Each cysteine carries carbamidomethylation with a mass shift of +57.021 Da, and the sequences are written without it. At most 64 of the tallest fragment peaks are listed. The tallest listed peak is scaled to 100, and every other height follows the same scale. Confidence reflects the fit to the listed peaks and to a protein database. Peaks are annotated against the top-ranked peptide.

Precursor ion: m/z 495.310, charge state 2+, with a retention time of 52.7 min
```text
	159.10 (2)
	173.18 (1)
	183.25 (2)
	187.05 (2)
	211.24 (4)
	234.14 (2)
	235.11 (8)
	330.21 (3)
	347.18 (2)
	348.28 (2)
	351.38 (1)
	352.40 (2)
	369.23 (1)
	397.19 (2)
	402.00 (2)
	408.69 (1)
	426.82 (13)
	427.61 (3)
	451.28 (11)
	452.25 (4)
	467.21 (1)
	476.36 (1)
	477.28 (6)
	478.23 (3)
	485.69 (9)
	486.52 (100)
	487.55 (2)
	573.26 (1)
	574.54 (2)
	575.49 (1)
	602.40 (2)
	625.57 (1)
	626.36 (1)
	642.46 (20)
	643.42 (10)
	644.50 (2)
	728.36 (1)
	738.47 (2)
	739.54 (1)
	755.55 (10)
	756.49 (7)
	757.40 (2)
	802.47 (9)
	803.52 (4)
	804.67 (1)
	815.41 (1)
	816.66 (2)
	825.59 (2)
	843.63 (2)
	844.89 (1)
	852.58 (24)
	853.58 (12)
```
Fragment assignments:
ion	m/z
b2	235.11
y3	347.18
b3	348.28
y8^2+	426.82
p-H2O^2+	486.52
y6	642.46
y7	755.55
b7	756.49
b7 iso1	757.40
b8	843.63
y8	852.58
y8 iso1	853.58
Best match: HPLPVVLSK (confidence 0.99)
Molecular formula: C47H80N12O11; Monoisotopic mass: 988.6070 Da; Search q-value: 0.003; From protein: Ornithine aminotransferase (rocD, A0A7V9Z6H2); Position in protein: 20-28; Taxon: Thermaerobacillus caldiproteolyticus; Order not fixed by the main ion series: P4-V6

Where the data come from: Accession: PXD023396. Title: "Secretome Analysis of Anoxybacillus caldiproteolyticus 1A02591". Sample from Thermaerobacillus caldiproteolyticus. Sample details: strain: 1A02591; material: culture supernatant (secretome); medium: casein medium (0.3% casein, 0.2% yeast extract, artificial seawater, pH 7.5); time: 12 h growth at 55°C; extract: TCA/acetone precipitated proteins, trypsin digest; genome: JAEILW000000000. The proteins underwent trypsin digestion. Data were collected with CID fragmentation on LTQ Orbitrap Elite. Expect fragment mass errors of up to 0.5 m/z.